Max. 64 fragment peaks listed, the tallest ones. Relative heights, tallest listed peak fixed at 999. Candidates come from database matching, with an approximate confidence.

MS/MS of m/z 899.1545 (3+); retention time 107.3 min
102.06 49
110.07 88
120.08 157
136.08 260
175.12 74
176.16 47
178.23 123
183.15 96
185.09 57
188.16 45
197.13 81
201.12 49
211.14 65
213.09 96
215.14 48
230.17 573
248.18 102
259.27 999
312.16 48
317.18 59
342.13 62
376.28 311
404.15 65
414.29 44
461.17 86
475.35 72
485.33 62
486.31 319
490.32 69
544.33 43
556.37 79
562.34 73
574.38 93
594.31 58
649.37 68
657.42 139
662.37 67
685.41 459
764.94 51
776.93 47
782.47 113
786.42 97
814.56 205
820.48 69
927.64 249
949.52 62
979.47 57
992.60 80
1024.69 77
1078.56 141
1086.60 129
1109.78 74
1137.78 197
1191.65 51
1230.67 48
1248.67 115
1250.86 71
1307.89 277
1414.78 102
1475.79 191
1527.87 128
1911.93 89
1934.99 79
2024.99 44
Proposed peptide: [TMT6plex]-ALAAEPPLILM[Oxidation]DEPFGALDPITR
Assignment confidence: highly likely
Monoisotopic mass: 2694.4505 Da; Mass error: -3.3 ppm; Bonds covered: 9 of 22; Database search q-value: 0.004; Precursor neutral mass: 2694.442 Da
Fragment ions: 102.06 (Imm-E); 120.08 (Imm-F); 175.12 (y1); 230.17 (cleaved tag); 414.29 (b2); 485.33 (b3); 486.31 (y4); 556.37 (b4); 685.41 (b5); 782.47 (b6); 992.60 (b8); 1086.60 (y10)
Looks chimeric with: [TMT6plex]-NLSLYEELGILETTELSGEK[TMT6plex] [z=3] - 376.28 (y1); 544.33 (b3); 562.34 (y3); 649.37 (y4); 657.42 (b4); 820.48 (b5); 949.52 (b6); 1078.56 (b7); 1191.65 (b8); 1248.67 (b9)

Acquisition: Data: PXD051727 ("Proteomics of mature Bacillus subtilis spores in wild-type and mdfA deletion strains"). Material from Bacillus subtilis PY79 was analysed. Conditions of this sample: strain: PY79; material: mature spores; extract: high pH reversed-phase peptide fraction; fraction: 4. Protease for the digest: trypsin. The instrument used was Orbitrap Fusion.